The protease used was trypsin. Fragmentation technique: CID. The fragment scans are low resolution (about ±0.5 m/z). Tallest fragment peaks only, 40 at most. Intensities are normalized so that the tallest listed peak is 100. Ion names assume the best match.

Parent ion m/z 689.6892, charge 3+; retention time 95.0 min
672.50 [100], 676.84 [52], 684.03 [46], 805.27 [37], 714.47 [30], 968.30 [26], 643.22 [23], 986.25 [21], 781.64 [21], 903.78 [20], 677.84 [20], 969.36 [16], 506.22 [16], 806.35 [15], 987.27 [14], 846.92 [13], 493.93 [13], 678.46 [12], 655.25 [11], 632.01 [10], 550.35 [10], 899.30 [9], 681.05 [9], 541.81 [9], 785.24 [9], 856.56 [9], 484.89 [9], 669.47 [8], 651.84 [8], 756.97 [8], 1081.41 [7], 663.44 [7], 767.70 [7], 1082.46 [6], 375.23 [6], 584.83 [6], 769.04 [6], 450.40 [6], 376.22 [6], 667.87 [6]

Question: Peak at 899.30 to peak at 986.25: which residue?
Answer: That is a gap of 86.95, so it matches serine (S) (residue mass 87.03).

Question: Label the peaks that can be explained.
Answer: 375.23 -> y3 | 506.22 -> y4 | 643.22 -> y5 | 714.47 -> y6 | 785.24 -> y7 | 899.30 -> y8 | 450.40 -> y8²⁺ | 986.25 -> y9 | 493.93 -> y9²⁺ | 550.35 -> y10²⁺ | 632.01 -> y11²⁺ | 805.27 -> b5 | 968.30 -> b6 | 1081.41 -> b7 | 584.83 -> b8²⁺ | 781.64 -> b12²⁺ | 846.92 -> b13²⁺ | 903.78 -> b14²⁺ | 484.89 -> y9-H2O²⁺ or b6²⁺ | 806.35 -> b5 M+1 | 969.36 -> b6 M+1 | 987.27 -> y9 M+1

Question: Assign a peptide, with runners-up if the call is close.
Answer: [TMT6plex]-VAFEEYISNAAHMLSR (confidence 0.99)

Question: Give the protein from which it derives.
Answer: Triple functional domain protein (Trio, Q0KL02), residues 218 to 233.